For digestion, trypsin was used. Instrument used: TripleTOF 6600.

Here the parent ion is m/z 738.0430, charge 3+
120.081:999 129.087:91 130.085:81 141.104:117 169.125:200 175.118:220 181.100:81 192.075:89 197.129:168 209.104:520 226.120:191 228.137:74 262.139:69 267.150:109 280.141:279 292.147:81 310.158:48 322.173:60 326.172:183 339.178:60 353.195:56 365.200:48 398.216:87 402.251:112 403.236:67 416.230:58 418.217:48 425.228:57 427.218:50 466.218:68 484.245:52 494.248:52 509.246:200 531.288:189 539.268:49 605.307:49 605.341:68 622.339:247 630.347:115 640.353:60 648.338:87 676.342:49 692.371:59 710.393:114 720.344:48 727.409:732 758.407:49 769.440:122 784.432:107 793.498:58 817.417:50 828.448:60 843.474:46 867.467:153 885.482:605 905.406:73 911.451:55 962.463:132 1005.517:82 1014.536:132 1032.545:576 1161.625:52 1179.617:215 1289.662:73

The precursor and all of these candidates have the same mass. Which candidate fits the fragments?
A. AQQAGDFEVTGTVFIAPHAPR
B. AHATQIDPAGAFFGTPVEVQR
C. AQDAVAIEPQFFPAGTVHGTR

Answer: B (AHATQIDPAGAFFGTPVEVQR). The counts of b and y ions that match are 1 for A, 14 for B and 1 for C.

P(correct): 99%
Ion assignments:
mz,ion
120.081,immonium F
175.118,y1
197.129,internal PV
209.104,b2
226.120,internal PAG
280.141,b3
326.172,internal IDP
402.251,y3
427.218,internal TPVE
509.246,b5
531.288,y4
605.307,b6-NH3
622.339,b6
630.347,y5
710.393,y6-NH3
720.344,b7-NH3
727.409,y6
828.448,y7
867.467,y8-H2O
885.482,y8
962.463,b10
1014.536,y9-H2O
1032.545,y9
1179.617,y10
1289.662,y12-H2O